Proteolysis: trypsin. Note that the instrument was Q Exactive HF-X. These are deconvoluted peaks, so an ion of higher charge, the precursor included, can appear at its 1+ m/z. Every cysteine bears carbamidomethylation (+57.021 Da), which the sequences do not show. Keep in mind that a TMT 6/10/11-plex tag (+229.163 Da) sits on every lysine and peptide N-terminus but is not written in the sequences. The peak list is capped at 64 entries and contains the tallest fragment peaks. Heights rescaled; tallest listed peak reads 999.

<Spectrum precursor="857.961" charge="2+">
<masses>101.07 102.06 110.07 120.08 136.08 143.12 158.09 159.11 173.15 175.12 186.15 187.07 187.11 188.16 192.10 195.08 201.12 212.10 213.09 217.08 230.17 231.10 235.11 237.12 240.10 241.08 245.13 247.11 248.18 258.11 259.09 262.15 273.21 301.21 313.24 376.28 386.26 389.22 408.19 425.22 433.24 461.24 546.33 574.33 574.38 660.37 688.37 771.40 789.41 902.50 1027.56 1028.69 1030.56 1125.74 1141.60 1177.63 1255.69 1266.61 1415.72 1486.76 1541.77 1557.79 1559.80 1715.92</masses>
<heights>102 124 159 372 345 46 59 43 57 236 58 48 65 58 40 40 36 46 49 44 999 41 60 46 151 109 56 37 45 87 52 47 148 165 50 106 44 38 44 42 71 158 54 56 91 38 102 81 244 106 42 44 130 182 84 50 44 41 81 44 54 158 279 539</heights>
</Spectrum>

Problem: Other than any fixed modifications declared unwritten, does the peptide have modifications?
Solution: Negative.

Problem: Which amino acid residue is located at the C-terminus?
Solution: Arginine, i.e. R.

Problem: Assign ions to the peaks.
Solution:
101.07,Imm-Q
120.08,Imm-F
136.08,Imm-Y
158.09,y1-17
175.12,y1
230.17,cleaved tag
245.13,y2-17
262.15,y2
273.21,a1
301.21,b1
389.22,internal LQF
408.19,y3-17
425.22,y3
433.24,a2
461.24,b2
546.33,a3
574.33,b3
660.37,a4
688.37,b4
771.40,b5-18
789.41,b5
902.50,b6
1027.56,y8
1030.56,b7
1141.60,y9
1177.63,b8

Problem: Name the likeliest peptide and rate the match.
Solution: ACINTLQFLYSR
ID confidence: 99%

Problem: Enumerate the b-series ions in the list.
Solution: b1, b2, b3, b4, b5, b6, b7 and b8.

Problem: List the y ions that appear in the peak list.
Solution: y1, y2, y3, y8 and y9.

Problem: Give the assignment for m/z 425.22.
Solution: The annotation at m/z 425.22 is y3, which stands for the last 3 residues (YSR), charge 1+.

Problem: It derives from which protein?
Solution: Chromosome transmission fidelity protein 18 homolog (CHTF18, Q8WVB6), residues 551 to 562.